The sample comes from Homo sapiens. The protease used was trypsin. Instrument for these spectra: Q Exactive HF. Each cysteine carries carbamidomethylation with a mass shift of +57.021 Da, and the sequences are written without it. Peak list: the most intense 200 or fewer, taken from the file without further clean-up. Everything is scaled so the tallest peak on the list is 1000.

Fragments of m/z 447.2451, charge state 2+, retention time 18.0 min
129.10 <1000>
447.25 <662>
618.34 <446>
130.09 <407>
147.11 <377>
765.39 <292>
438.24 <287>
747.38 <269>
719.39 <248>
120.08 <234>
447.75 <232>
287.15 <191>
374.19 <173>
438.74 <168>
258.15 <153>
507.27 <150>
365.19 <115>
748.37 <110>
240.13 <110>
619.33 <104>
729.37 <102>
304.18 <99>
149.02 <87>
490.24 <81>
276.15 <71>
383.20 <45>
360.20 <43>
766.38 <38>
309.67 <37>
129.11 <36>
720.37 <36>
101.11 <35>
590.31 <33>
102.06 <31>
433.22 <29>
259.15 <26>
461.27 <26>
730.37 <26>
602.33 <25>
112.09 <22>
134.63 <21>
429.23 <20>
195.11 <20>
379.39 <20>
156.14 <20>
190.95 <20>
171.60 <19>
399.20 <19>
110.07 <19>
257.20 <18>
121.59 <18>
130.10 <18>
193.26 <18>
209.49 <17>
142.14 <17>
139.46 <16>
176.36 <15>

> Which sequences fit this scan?
FREGKEK
Certainty: 99%
Other candidates: none

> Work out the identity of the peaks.
y1-18 = 129.10 | precursor^2 = 447.25 | b5 = 618.34 | y1-17 = 130.09 | y1 = 147.11 | precursor-18^2 = 438.24 | b6 = 747.38 | imm F = 120.08 | precursor^2 isotope = 447.75 | b2-17 = 287.15 | b6^2 = 374.19 | precursor-18^2 isotope = 438.74 | y2-18 = 258.15 | b6-18^2 = 365.19 | b6-18 = 729.37 | b2 = 304.18 | b4 = 490.24 | y2 = 276.15 | b5^2 = 309.67 | imm R = 129.11 | imm K = 101.11 | y5 = 590.31 | imm E = 102.06 | b3 = 433.22 | y2-18 isotope = 259.15 | y4 = 461.27 | b6-18 isotope = 730.37 | imm R-17 = 112.09 | y1-18 isotope = 130.10

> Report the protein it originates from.
ATP-dependent RNA helicase DDX19A (DDX19A, Q9NUU7), residues 378 to 384; the same sequence is also encoded elsewhere (other genes: 1).

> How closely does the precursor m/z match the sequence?
The computed m/z is 447.2456; the error is therefore -1.1 ppm.

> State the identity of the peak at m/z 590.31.
You are looking at y5 at m/z 590.31, which corresponds to the last 5 residues (EGKEK), charge 1+.

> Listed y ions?
y1, y2, y4 and y5.